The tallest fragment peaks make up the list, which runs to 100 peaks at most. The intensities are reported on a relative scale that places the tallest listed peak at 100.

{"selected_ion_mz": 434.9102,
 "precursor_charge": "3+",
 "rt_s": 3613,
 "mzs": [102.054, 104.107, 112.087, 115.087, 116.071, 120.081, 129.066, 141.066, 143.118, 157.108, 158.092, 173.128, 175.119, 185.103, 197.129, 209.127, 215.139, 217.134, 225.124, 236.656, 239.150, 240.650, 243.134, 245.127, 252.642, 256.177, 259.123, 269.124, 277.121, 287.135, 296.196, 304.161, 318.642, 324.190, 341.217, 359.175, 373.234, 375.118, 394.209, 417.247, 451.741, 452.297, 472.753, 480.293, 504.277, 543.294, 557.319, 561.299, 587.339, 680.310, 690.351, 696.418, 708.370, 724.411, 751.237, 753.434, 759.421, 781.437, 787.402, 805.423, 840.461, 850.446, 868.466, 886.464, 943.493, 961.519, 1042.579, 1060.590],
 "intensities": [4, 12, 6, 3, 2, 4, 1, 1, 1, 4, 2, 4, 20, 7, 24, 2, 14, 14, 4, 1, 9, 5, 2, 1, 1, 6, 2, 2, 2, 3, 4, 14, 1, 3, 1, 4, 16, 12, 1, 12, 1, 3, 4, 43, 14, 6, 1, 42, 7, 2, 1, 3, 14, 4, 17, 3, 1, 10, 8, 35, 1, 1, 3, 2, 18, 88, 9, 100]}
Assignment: ELVRPFGSLER, 0.99
Matched intensity: 76%
Protein's organism: Homo sapiens
Neutral mass: 1301.709 Da
Stretches of unproven order: none
Peak annotations:
102.054,a1
112.087,immonium R-NH3
120.081,immonium F
157.108,y1-H2O
158.092,y1-NH3
175.119,y1
209.127,y3 2+
215.139,a2
217.134,int PF-CO
225.124,b2-H2O
240.650,b4-H2O 2+
243.134,b2
245.127,int PF
252.642,y4 2+
256.177,int VR
287.135,y2-NH3
304.161,y2
324.190,b3-H2O
394.209,y7-H2O 2+
417.247,y3
472.753,y8-NH3 2+
480.293,b4-H2O
504.277,y4
543.294,y5-H2O
561.299,y5
587.339,y10 2+
690.351,y6-H2O
708.370,y6
724.411,b6-H2O
781.437,b7-H2O
787.402,y7-H2O
805.423,y7
868.466,b8-H2O
961.519,y8
1042.579,y9-H2O
1060.590,y9

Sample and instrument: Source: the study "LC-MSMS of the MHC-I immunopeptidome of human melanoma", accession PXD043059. The specimen is from Homo sapiens. Sample conditions: extract: MHC class I immunoprecipitated peptides. Prep note: protease digestion skipped. Acquired on orbitrap.